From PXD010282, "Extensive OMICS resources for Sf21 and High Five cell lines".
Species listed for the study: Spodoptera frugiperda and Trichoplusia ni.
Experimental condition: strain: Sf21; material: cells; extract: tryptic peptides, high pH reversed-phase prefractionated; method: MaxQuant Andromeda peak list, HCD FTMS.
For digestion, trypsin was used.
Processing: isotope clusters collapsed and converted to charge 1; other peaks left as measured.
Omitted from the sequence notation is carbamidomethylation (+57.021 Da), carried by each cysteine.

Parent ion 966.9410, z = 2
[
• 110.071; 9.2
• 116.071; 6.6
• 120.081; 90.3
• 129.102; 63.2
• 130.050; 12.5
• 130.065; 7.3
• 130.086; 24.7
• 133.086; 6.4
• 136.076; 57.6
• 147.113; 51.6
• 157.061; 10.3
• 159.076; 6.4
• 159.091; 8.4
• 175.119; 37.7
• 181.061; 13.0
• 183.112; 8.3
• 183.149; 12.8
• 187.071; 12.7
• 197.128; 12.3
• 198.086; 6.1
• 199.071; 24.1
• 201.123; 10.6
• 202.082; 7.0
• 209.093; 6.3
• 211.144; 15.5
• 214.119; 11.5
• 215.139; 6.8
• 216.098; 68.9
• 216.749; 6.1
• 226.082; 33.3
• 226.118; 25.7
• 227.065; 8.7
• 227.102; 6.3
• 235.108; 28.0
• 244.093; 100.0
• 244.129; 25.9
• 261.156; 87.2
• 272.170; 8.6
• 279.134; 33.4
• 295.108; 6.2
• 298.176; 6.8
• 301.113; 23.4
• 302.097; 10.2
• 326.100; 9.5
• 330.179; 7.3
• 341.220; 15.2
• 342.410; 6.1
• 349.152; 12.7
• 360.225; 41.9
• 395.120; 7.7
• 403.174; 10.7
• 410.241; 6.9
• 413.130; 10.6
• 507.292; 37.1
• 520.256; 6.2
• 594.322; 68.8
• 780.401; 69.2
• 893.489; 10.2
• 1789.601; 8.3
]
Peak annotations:
m/z 147.113: y1 +K
m/z 261.156: y2 +N
m/z 360.225: y3 +V
m/z 507.292: y4 +F
m/z 594.322: y5 +S
m/z 780.401: y6 +W
m/z 893.489: y7 +I
m/z 244.093: b2 +NE
m/z 301.113: b3 +G
m/z 129.102: y1-H2O
m/z 130.086: y1-NH3
m/z 244.129: y2-NH3
m/z 226.082: b2-H2O
m/z 227.065: b2-NH3
m/z 413.130: b4-NH3
m/z 216.098: a2
m/z 159.076: int EG-CO
m/z 187.071: int EG
m/z 202.082: int SN
m/z 214.119: int VN
m/z 235.108: int FS
m/z 302.097: int GED
m/z 349.152: int FSN
m/z 520.256: int WSFV
m/z 120.081: immonium F
m/z 159.091: immonium W
Candidate: NEGEDFSNFIWSFVNK [0.99]
Modified residues: none; Formula: C89H121N21O28; Precursor mass error: -0.8 ppm; Cleavages seen: 9 of 15; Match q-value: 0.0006; Protein match: DNA-3-methyladenine glycosylase 1-like (LOC118262639, A0A9R0EW01); Position in protein: 112-127; Taxon: Spodoptera frugiperda; Precursor neutral mass: 1931.867 Da